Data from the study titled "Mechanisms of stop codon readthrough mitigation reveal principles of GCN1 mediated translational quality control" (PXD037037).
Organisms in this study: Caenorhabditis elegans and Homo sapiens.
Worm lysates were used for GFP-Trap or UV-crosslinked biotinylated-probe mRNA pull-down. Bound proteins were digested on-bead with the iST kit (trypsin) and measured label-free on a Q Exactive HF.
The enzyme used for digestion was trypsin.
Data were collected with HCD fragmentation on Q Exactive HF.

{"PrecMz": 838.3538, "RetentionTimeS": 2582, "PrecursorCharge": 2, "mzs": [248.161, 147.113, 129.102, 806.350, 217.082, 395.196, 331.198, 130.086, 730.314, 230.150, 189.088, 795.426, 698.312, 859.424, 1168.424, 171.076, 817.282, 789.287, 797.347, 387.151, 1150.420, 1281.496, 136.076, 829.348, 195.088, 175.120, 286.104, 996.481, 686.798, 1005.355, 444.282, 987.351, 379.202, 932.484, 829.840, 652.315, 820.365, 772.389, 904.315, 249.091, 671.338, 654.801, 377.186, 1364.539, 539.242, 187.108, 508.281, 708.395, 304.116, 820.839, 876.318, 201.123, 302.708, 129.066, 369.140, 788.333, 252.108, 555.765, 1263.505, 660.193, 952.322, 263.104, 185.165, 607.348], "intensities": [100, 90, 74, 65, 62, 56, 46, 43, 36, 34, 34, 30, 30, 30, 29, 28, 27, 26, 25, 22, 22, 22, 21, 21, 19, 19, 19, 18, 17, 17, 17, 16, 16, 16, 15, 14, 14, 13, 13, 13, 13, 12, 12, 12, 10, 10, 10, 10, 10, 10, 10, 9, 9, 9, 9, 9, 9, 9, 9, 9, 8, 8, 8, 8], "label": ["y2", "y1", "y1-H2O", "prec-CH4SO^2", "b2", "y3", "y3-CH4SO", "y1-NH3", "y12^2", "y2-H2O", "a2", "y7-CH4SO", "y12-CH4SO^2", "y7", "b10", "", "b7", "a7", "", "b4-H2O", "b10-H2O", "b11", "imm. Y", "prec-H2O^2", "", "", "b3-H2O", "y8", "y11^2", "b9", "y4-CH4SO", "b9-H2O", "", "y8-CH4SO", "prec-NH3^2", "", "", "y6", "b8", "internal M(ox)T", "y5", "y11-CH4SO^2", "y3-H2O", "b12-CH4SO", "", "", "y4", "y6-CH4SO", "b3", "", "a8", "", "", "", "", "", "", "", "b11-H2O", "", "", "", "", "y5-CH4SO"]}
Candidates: {"TDSTC(cam)N(deam)HSTYIM(ox)TK": "98%"}
Modified residues: carbamidomethylation on C5, deamidation on N6 and oxidation on M12; Calculated mass: 1674.6865 Da; Precursor error: +3.9 ppm; Backbone bonds with an ion: 10 of 13; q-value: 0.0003; Source protein: UPF0375 protein ule-4 (ule-4, O62053); Organism: Caenorhabditis elegans; Neutral mass: 1674.693 Da; Order not fixed by the main ion series: T1-D2, T4-N6